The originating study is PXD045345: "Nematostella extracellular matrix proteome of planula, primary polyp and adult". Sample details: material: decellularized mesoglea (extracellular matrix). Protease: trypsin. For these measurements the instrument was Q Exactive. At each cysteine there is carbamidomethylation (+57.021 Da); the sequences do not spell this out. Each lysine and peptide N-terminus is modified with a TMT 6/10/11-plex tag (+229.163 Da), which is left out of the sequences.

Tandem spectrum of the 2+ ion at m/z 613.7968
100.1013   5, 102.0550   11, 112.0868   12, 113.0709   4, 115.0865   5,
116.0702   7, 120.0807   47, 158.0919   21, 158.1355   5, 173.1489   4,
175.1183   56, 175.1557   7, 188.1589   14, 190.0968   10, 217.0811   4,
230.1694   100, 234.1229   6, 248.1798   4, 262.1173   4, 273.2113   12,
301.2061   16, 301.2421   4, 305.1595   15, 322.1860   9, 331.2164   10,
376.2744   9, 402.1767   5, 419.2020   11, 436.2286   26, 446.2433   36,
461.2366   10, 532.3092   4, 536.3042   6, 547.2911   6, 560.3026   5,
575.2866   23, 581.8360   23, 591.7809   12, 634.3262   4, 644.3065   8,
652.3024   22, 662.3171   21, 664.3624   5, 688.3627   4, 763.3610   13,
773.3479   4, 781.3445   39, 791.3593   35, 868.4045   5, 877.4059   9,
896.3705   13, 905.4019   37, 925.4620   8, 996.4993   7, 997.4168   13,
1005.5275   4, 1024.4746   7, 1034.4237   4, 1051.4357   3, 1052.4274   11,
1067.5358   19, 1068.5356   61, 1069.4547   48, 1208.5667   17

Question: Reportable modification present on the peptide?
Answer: Yes, the peptide carries deamidation on Q3.

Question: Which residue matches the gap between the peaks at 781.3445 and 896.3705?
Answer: Here the gap is 115.0260, a match for aspartate (D) with its residue mass of 115.0269.

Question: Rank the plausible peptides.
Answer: TDQ[Deamidated]SENFR (confidence 99%)

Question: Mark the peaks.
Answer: 230.1694 whole tag; 175.1183 y1; 120.0807 imm(F); 781.3445 y6; 905.4019 b6; 446.2433 b2; 791.3593 b5; 436.2286 y3; 575.2866 b3; 652.3024 y5; 158.0919 y1-NH3; 662.3171 b4; 305.1595 y2-NH3; 896.3705 y7; 763.3610 a5; 112.0868 imm(R-NH3); 419.2020 y3-NH3; 102.0550 imm(E); 331.2164 b1; 322.1860 y2; 877.4059 a6; 644.3065 b4-H2O; 234.1229 int. NF-CO; 547.2911 a3; 634.3262 a4; 217.0811 int. Q[Deamidated]S; 262.1173 int. NF; 773.3479 b5-H2O

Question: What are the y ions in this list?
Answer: y1, y2, y3, y5, y6 and y7.